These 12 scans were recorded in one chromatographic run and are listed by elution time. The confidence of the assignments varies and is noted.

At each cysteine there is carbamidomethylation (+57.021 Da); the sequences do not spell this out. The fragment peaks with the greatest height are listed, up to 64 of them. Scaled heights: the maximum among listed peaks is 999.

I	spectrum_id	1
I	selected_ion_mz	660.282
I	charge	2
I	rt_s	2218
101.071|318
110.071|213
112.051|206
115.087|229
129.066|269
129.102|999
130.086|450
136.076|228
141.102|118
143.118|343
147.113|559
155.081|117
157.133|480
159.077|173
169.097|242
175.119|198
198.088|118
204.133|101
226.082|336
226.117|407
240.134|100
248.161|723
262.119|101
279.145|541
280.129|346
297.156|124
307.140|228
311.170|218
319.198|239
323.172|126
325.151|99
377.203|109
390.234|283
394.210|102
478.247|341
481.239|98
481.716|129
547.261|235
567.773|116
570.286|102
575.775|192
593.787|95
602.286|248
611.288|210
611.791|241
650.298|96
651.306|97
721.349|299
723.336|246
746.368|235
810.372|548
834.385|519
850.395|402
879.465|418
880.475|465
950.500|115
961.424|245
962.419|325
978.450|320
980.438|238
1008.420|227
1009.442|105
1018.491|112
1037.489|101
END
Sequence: unknown

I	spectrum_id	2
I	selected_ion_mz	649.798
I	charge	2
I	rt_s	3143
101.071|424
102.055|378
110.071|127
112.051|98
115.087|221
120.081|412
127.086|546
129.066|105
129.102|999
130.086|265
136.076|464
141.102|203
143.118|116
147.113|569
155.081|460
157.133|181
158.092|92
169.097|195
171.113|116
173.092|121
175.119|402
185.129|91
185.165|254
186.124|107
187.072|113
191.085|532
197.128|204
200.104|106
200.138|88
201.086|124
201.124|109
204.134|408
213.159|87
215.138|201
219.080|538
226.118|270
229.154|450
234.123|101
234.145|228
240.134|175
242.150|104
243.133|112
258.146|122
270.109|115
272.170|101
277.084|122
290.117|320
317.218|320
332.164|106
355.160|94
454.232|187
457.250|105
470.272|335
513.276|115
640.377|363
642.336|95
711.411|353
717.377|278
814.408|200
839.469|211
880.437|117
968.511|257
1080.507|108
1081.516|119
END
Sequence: M(+15.99)AAEYGDEVLGK - 0.90
Matched intensity: 41%
Protein's organism: Chlorella vulgaris
Assigned peaks:
ion	m/z
y1	147.113
y2	204.134
y3	317.218
y7	717.377
y8	880.437
b2	219.080
b3	290.117
y1-H2O	129.102
y1-NH3	130.086
y2-H2O	186.124
b2-CH4SO	155.081
b3-CH4SO	226.118
b4-CH4SO	355.160
a2	191.085
E immonium	102.055
Y immonium	136.076
Likely co-fragmented peptide: ALM(+15.99)EQAGLPTPR, charge 2, m/z 650.34; its peaks: y1 175.119, b2 185.129, y2 272.170, b3 332.164, y4 470.272, y6 640.377, y7 711.411, y8 839.469, y9 968.511

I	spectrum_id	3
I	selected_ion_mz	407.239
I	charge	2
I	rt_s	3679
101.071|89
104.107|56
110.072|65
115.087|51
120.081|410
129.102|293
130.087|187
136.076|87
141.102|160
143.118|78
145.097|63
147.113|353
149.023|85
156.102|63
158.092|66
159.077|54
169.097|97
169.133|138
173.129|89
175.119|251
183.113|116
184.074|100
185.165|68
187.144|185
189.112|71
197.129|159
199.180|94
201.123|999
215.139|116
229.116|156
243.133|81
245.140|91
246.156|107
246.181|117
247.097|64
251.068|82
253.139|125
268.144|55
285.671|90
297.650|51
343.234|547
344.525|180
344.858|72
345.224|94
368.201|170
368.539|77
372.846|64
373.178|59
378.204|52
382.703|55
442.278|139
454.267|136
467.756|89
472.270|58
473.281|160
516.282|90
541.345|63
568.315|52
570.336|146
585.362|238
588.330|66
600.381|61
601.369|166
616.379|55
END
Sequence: DLLEPVK - 0.80
Assigned peaks:
ion	m/z
y1	147.113
y2	246.181
y3	343.234
y5	585.362
b2	229.116
y1-H2O	129.102
y1-NH3	130.087
y4-H2O	454.267
a2	201.123

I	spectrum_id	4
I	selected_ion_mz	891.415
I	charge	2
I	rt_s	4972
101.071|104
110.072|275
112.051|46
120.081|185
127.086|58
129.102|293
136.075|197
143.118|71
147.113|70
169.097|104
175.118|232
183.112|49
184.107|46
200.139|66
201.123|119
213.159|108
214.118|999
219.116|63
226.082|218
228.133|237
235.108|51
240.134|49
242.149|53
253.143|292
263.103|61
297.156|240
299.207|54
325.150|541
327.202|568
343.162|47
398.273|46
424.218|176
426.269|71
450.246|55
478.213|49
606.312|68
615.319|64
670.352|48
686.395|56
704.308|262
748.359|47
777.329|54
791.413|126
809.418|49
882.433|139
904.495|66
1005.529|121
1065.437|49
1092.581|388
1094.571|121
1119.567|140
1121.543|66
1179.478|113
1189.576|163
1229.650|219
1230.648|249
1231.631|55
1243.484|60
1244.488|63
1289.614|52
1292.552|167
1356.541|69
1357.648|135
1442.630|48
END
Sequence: VNIVINYDM(+15.99)PETDDK - 0.85
Matched intensity: 32%
Protein's organism: Chlorella vulgaris
Assigned peaks:
ion	m/z
y1	147.113
y4	478.213
y6	704.308
y10	1243.484
b2	214.118
b3	327.202
b4	426.269
y1-H2O	129.102
y9-CH4SO	1065.437
y10-CH4SO	1179.478
a3	299.207
a4	398.273
Y immonium	136.075
y10 iso1	1244.488

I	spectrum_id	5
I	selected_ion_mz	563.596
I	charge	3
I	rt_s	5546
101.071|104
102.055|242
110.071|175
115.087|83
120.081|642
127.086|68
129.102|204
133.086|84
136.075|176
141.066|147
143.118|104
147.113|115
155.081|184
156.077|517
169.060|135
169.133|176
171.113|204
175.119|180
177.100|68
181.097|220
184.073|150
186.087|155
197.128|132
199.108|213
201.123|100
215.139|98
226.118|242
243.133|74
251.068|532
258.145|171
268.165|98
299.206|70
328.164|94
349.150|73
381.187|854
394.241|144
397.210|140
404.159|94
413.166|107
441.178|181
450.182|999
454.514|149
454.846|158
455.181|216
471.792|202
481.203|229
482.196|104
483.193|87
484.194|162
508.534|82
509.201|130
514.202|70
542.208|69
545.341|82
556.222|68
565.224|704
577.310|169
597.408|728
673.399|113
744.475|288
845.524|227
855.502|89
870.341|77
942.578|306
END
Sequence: unassigned

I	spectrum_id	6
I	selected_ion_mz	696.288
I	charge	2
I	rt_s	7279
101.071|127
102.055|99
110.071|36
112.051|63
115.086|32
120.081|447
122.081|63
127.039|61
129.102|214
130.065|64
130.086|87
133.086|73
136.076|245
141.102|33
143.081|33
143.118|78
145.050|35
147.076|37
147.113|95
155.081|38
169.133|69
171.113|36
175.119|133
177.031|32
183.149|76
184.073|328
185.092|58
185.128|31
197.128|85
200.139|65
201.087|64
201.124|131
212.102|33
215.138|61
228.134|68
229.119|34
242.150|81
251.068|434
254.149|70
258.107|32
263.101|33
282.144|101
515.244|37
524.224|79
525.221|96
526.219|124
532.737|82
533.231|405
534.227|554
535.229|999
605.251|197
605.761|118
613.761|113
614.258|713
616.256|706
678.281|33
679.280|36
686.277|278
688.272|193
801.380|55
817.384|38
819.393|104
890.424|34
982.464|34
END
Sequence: not identified

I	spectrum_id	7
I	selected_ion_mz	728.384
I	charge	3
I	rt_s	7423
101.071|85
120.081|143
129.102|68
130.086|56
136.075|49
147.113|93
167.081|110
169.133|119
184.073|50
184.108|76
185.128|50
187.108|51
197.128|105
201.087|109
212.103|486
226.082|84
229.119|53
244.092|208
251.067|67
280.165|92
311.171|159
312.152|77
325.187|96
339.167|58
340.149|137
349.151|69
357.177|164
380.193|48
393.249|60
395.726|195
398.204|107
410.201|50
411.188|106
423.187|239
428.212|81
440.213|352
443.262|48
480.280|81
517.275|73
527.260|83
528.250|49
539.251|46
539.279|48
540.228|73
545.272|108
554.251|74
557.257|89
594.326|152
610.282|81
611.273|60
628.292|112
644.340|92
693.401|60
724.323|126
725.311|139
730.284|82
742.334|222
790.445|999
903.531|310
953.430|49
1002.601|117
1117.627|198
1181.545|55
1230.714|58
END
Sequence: no peptide assigned

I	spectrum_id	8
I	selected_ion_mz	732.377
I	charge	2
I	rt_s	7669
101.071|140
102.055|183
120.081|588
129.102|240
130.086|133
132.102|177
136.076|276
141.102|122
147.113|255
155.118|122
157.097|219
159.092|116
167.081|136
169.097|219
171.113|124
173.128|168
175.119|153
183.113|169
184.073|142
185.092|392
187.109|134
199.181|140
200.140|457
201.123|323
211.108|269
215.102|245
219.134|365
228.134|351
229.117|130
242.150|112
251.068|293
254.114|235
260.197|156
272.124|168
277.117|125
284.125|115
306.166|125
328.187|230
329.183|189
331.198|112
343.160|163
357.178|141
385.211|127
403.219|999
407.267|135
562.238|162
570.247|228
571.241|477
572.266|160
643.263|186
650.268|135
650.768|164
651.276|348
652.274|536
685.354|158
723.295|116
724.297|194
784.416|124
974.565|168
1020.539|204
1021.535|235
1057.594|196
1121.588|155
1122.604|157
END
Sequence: NLDPFLM(+15.99)LDELK - 0.50
Assigned peaks:
ion	m/z
y1	147.113
y2	260.197
y9	1121.588
b2	228.134
b3	343.160
y1-H2O	129.102
y1-NH3	130.086
y9-CH4SO	1057.594
b2-NH3	211.108
a2	200.140
E immonium	102.055
F immonium	120.081

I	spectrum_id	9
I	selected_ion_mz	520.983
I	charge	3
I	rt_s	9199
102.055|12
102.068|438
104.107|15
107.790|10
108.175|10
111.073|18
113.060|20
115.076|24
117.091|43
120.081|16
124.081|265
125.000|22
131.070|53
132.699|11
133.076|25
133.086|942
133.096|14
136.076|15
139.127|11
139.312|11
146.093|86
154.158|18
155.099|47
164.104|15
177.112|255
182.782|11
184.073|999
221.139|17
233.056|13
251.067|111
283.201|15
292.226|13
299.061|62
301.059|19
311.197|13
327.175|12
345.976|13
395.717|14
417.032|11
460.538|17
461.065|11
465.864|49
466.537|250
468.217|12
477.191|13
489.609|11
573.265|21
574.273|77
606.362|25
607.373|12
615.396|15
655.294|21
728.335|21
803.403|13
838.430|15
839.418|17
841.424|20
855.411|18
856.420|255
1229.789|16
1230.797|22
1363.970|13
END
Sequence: no confident match

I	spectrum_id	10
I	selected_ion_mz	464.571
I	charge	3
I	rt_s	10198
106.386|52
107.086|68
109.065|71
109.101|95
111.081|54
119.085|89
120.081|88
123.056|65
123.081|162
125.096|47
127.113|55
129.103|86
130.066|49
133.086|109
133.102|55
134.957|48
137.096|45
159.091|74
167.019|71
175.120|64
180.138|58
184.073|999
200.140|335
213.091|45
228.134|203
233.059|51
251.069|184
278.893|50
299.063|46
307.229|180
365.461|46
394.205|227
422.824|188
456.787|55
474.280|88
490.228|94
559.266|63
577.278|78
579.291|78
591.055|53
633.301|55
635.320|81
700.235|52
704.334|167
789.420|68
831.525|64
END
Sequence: no reliable match

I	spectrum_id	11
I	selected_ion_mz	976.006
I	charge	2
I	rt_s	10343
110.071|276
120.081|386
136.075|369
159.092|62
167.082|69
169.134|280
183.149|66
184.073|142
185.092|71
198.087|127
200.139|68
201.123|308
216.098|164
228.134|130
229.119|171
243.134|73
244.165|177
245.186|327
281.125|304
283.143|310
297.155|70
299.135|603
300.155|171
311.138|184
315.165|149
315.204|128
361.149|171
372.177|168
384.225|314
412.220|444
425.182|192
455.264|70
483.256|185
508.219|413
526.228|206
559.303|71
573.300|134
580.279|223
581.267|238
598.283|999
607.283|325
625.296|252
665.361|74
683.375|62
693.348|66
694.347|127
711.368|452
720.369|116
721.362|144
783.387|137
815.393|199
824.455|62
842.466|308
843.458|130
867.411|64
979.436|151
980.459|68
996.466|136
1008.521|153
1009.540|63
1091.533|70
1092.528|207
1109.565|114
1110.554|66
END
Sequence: FYNTVIEELPSNIADLI - 0.99
Matched intensity: 58%
Protein's organism: Chlorella vulgaris
Assigned peaks:
ion	m/z
y2	245.186
y8	842.466
b2	311.138
b3	425.182
b4	526.228
b5	625.296
b8	996.466
y8-H2O	824.455
b4-H2O	508.219
b5-H2O	607.283
b6-H2O	720.369
b6-NH3	721.362
b8-NH3	979.436
b9-H2O	1091.533
b9-NH3	1092.528
a2	283.143
int(PSN-H2O)	281.125
int(NTV-H2O)	297.155
int(PSN)	299.135
int(IAD)	300.155
int(NTV)	315.165
int(IEE)	372.177
int(LPSN)	412.220
int(PSNIA)	483.256
int(PSNIAD)	598.283
F immonium	120.081
Y immonium	136.075

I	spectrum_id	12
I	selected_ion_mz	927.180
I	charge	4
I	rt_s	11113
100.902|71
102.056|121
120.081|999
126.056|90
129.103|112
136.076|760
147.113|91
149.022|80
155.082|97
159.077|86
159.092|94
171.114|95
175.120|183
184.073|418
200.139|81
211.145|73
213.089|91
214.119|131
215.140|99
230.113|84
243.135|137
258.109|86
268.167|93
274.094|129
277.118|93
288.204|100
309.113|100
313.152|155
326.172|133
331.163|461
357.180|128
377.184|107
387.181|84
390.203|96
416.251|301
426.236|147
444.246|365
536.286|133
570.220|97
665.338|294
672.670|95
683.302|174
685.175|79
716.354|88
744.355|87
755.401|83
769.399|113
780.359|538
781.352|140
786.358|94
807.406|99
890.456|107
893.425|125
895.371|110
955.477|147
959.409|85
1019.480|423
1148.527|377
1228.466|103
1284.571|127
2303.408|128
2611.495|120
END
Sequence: no reliable match

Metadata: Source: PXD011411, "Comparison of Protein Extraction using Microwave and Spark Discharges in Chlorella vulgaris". The sample was obtained from Chlorella vulgaris. Sample conditions: material: whole cells; treatment: spark discharge; extract: pellet; time: directly processed. The protein sample was treated with trypsin for digestion. Peptides were fragmented with HCD and the spectra were recorded on Q Exactive.